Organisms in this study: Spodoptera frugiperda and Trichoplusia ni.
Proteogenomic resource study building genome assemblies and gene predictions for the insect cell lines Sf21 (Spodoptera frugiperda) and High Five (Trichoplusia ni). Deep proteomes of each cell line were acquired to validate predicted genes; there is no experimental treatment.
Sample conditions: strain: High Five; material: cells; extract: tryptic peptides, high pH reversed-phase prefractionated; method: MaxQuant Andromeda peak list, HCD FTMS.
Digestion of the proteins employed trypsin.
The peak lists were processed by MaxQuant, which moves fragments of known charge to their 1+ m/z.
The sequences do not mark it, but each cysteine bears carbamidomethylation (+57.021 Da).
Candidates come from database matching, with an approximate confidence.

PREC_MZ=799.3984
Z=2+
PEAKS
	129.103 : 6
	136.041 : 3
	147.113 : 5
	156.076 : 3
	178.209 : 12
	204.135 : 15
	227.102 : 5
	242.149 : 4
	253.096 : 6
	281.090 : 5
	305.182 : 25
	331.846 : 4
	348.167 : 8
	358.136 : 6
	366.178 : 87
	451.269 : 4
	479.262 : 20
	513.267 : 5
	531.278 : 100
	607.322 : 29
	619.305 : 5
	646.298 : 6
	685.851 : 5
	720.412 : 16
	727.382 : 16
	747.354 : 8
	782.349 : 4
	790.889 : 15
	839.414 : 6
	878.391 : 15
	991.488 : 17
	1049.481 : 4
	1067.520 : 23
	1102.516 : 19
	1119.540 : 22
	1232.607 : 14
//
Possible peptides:
1) IDHIQLMTDPETGK [99%]
PTMs: none | Formula: C68H112N18O24S | Theoretical neutral mass: 1596.7818 Da | Matched intensity: 87% | Observed mass: 1596.782 Da
Labelled peaks: 147.113: y1 | 204.135: y2 | 305.182: y3 | 531.278: y5 | 646.298: y6 | 747.354: y7 | 878.391: y8 | 991.488: y9 | 1119.540: y10 | 1232.607: y11 | 366.178: b3 | 479.262: b4 | 607.322: b5 | 720.412: b6 | 1067.520: b9 | 129.103: y1-H2O | 513.267: y5-H2O | 1102.516: y10-NH3 | 348.167: b3-H2O | 451.269: a4 | 790.889: prec-NH3++ | 227.102: internal PE | 242.149: internal IQ | 253.096: internal DH